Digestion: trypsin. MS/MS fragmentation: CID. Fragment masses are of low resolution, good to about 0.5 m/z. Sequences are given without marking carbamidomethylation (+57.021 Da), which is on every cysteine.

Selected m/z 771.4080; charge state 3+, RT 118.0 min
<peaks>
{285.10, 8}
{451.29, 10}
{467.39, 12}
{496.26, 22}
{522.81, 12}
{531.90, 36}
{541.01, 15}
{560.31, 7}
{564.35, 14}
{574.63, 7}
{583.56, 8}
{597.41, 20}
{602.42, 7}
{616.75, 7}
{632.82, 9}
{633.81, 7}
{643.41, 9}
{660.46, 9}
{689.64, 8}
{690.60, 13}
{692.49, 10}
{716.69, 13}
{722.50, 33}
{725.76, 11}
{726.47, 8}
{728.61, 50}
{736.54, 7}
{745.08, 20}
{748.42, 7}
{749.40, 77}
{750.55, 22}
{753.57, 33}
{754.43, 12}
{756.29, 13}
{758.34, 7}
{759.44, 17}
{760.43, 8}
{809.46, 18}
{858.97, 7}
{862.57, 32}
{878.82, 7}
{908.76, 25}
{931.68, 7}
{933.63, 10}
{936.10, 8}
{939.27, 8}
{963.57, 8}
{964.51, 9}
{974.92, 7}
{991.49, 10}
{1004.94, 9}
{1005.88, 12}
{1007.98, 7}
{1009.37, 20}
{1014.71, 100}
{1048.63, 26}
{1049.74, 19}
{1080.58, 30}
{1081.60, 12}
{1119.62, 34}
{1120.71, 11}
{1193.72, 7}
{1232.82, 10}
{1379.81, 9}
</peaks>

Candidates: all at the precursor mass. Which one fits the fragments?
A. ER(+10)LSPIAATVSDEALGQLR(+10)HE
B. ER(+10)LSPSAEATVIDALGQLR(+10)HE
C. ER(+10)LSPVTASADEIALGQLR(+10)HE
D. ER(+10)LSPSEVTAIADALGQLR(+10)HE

Option D: ER(+10)LSPSEVTAIADALGQLR(+10)HE. A count of matched b and y ions gives 19 for A, 19 for B, 18 for C and 27 for D.

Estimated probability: 0.99
Explained peaks:
285.10  y2
451.29  y3
564.35  y4
692.49  y5
749.40  y6
862.57  y7
933.63  y8
467.39  y8²⁺
1048.63  y9
1119.62  y10
560.31  y10²⁺
1232.82  y11
616.75  y11²⁺
728.61  y20³⁺
496.26  b4
809.46  b7
1080.58  b10
541.01  b10²⁺
1193.72  b11
597.41  b11²⁺
632.82  b12²⁺
1379.81  b13
690.60  b13²⁺
725.76  b14²⁺
931.68  b18²⁺
1014.71  b19²⁺
722.50  b20³⁺
643.41  y12-H2O²⁺
991.49  b9-H2O
531.90  b10-H2O²⁺
750.55  y6 isotope
1049.74  y9 isotope
1081.60  b10 isotope
1120.71  y10 isotope